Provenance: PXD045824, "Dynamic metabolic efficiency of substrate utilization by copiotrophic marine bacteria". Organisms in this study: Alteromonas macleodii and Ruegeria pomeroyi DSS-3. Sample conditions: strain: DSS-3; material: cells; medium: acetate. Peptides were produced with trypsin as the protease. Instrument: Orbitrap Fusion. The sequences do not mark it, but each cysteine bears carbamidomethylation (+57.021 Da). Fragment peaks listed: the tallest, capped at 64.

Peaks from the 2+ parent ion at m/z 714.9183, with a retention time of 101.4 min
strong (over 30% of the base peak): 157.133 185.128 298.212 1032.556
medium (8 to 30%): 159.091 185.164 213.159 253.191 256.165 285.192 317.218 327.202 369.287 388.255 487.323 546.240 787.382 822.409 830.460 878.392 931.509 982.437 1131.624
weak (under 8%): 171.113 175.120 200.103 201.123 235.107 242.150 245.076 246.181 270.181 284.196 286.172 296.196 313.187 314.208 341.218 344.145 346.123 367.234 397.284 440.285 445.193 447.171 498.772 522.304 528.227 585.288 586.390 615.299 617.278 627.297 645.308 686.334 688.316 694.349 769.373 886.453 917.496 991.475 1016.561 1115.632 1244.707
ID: LALVTTDEVVAAVK (confidence 0.99)
Mods: none
Elemental formula: C64H113N15O21
Monoisotopic mass: 1427.8235 Da
Mass error: -1.0 ppm
Explained intensity: 70%
Backbone bonds with an ion: 10 of 13
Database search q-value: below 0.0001
From protein: Pyruvate dehydrogenase E1 component subunit beta (pdhB, Q5LR88)
Location: 441-454
Explained peaks: {"a2": 157.13, "int. VA": 171.11, "b2": 185.13, "int. LV-CO": 185.16, "int. VT": 201.12, "int. LV": 213.16, "int. VAA": 242.15, "int. DE": 245.08, "y2": 246.18, "int. VVA": 270.18, "int. ALV": 284.20, "int. LVT-H2O": 296.20, "b3": 298.21, "int. LVT": 314.21, "y3": 317.22, "int. VVAA": 341.22, "int. DEV": 344.15, "int. TDE": 346.12, "a4": 369.29, "y4": 388.26, "b4": 397.28, "int. TDEV": 445.19, "int. TTDE": 447.17, "y5": 487.32, "y6": 586.39, "y8": 830.46, "y9": 931.51, "y10": 1032.56, "y11": 1131.62, "y12": 1244.71}
Likely also present: AAGIVVGSVDELVAK/2 at m/z 714.41, with b3 200.10, b4 313.19, y9 917.50, y10 1016.56, y11 1115.63